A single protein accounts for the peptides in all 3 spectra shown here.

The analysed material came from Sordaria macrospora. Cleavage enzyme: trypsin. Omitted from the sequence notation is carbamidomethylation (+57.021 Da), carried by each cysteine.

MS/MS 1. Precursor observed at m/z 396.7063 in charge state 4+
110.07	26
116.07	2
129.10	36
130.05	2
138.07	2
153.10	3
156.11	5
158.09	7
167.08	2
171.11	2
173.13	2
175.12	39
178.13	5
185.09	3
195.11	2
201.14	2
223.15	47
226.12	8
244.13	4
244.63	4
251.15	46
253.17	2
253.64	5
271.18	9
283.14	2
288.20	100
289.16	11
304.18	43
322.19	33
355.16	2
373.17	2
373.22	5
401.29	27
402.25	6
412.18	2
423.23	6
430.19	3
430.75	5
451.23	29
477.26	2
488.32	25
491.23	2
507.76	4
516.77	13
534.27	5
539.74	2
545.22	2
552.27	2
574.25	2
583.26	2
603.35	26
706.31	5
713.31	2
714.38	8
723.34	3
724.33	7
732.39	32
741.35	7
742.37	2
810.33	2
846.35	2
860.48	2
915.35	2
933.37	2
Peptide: HIAETGDKEDSLLR - near certain
Marked peaks: 288.20: y2 | 223.15: a2 | 251.15: b2 | 304.18: b3-H2O | 175.12: y1 | 322.19: b3 | 732.39: y6 | 451.23: b4 | 401.29: y3 | 110.07: Imm-H | 603.35: y5 | 488.32: y4 | 516.77: y9^2+ | 271.18: y2-NH3 | 226.12: b4^2+ | 714.38: y6-H2O | 724.33: b7 | 158.09: y1-NH3 | 423.23: a4 | 706.31: b7-H2O | 430.75: y7^2+ | 534.27: b5-H2O | 507.76: y9-H2O^2+ | 244.13: int DK | 430.19: int GDKE | 539.74: b10-H2O^2+ | 583.26: b11-H2O^2+ | 373.17: int DKE | 552.27: b5 | 860.48: y7 | 491.23: b9^2+ | 201.14: y3^2+ | 355.16: int DKE-H2O

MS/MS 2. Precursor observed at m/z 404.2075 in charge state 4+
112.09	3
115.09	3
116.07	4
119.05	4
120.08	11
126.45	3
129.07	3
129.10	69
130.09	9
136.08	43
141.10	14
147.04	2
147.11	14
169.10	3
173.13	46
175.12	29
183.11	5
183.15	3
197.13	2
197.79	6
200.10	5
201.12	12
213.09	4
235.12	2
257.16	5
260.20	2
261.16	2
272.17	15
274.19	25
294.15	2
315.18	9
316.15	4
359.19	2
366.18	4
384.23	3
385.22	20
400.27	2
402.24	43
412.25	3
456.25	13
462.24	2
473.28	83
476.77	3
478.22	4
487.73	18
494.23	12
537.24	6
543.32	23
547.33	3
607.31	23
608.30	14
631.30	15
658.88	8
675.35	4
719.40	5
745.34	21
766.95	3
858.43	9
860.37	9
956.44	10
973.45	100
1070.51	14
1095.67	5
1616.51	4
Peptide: IDHAGHINDPAAQVR - near certain
Marked peaks: 973.45: b9 | 473.28: y4 | 402.24: y3 | 175.12: y1 | 274.19: y2 | 385.22: y3-NH3 | 631.30: b6 | 1070.51: b10 | 141.10: int PA-CO | 456.25: y4-NH3 | 201.12: a2 | 494.23: b5 | 956.44: b9-NH3 | 858.43: b8 | 257.16: y2-NH3 | 200.10: int AQ | 316.15: b6^2+ | 366.18: b3 | 478.22: b9-H2O^2+ | 213.09: int DP | 169.10: int PA | 129.07: int AG | 384.23: y3-H2O | 112.09: Imm-R-NH3

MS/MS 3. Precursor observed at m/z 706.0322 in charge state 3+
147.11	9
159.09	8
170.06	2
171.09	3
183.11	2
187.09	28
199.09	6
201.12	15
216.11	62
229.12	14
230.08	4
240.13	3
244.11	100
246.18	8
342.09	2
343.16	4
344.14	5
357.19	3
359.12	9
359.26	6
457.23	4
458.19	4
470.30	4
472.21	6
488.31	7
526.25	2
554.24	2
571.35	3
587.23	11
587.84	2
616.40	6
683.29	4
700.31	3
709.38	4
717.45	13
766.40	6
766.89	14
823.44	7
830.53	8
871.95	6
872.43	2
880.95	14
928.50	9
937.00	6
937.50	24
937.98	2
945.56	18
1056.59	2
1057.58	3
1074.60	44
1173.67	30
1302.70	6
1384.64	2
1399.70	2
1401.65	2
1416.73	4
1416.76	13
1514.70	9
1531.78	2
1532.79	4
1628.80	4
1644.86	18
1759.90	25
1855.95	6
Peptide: GWLDLDNEVEDITKELVK - near certain
Marked peaks: 244.11: b2 | 216.11: a2 | 1074.60: y9 | 1173.67: y10 | 1759.90: y15 | 945.56: y8 | 1644.86: y14 | 201.12: int LD-CO | 229.12: int LD | 717.45: y6 | 1416.76: y12 | 359.12: int DNE | 159.09: Imm-W | 246.18: y2 | 830.53: y7 | 488.31: y4 | 472.21: int LDNE | 1855.95: y16-NH3 | 766.40: y13^2+ | 871.95: y15-NH3^2+ | 1302.70: y11 | 616.40: y5 | 937.00: y16^2+ | 359.26: y3 | 344.14: int DLD | 230.08: int DN | 343.16: int LDN | 458.19: int DLDN | 1628.80: b14 | 457.23: int LDLD | 470.30: y4-H2O | 357.19: b3 | 1057.58: y9-NH3 | 1056.59: y9-H2O | 1531.78: y13

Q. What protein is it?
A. Alkaline phosphatase (SMACR_01952, A0A8S8ZLL2).

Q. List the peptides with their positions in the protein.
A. IDHAGHINDPAAQVR (349-363), HIAETGDKEDSLLR (436-449), GWLDLDNEVEDITKELVK (534-551).

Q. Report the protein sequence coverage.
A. 47 of 592 amino acid residues (8%).